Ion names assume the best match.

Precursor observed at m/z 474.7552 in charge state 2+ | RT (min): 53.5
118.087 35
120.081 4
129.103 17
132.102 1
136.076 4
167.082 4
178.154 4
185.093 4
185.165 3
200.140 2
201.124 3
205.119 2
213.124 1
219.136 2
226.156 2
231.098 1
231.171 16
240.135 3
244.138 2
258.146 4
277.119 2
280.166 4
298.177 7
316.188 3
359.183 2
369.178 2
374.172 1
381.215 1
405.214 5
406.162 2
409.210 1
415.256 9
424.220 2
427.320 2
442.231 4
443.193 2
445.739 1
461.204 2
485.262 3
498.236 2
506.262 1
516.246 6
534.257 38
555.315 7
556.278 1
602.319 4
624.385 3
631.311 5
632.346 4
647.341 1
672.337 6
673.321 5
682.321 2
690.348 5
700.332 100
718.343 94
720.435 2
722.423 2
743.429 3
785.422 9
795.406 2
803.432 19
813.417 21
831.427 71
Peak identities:
118.087,y1 +V
231.171,y2 +L
415.256,y4 +PS
258.146,b2 +KE
405.214,b3 +F
534.257,b4 +E
631.311,b5 +P
718.343,b6 +S
831.427,b7 +L
240.135,b2-H2O
516.246,b4-H2O
700.332,b6-H2O
813.417,b7-H2O
506.262,a4
690.348,a6
803.432,a7
167.082,int. PS-H2O
185.093,int. PS
201.124,int. SL
277.119,int. EF
280.166,int. PSL-H2O
298.177,int. PSL
374.172,int. FEP
406.162,int. EFE
461.204,int. FEPS
120.081,immonium F
Assignment: KEFEPSLV, probability 99%
Elemental formula: C44H69N9O14
Matched intensity: 80%
Bonds covered: 6 of 7
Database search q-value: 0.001
Protein match: Endoplasmic reticulum transmembrane helix translocase (ATP13A1, Q9HD20)
Organism: Homo sapiens
Precursor neutral mass: 947.496 Da

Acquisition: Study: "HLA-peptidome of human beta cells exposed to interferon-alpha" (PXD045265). Sample from Homo sapiens. Sample details: strain: ECN90 beta-cell line; material: pancreatic beta cells; treatment: interferon-alpha; fraction: even HPLC fractions pool. No protease digestion was performed before the peptides were measured. Mass spectrometer used: Q Exactive HF.